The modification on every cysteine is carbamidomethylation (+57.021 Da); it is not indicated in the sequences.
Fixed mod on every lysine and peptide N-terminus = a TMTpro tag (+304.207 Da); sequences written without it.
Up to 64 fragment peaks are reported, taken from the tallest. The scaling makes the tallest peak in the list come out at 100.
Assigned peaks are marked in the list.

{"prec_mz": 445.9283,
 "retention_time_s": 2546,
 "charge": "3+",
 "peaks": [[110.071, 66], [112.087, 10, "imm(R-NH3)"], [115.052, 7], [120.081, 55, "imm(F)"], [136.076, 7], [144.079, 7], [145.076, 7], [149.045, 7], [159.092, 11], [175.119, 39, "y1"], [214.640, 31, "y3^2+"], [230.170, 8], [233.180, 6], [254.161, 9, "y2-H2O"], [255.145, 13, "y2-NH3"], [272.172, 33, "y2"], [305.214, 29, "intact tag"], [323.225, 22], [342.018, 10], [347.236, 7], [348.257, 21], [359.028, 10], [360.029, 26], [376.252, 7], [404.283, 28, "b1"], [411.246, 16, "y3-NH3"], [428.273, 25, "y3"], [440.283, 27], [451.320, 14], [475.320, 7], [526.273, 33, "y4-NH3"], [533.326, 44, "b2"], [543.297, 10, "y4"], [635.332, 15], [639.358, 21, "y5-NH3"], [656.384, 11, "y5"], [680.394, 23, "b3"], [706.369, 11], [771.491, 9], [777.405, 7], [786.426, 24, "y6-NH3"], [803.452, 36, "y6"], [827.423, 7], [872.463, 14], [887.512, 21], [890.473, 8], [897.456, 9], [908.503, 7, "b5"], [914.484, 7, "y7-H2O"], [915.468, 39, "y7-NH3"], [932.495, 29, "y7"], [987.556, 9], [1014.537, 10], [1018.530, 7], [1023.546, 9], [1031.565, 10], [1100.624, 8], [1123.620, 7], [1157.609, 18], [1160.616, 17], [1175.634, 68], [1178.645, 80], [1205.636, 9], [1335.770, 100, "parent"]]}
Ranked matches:
1) VEFIDRPR, almost certain
Chemical formula: C54[13C]7H99N15[15N]2O16
Theoretical neutral mass: 1334.7631 Da
Intensity explained: 52%
Bond coverage: 7 of 7
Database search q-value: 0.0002
Measured neutral mass: 1334.763 Da

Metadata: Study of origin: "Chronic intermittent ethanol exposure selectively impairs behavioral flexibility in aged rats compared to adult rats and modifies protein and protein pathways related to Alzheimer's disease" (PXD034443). The sample is from Rattus norvegicus. The sample: material: hippocampus; time: aged (70 weeks old at start); tmt mix: ethanol gavage and water gavage rats; fraction: 1. Enzyme used for proteolysis: trypsin. Data acquired on Q Exactive HF.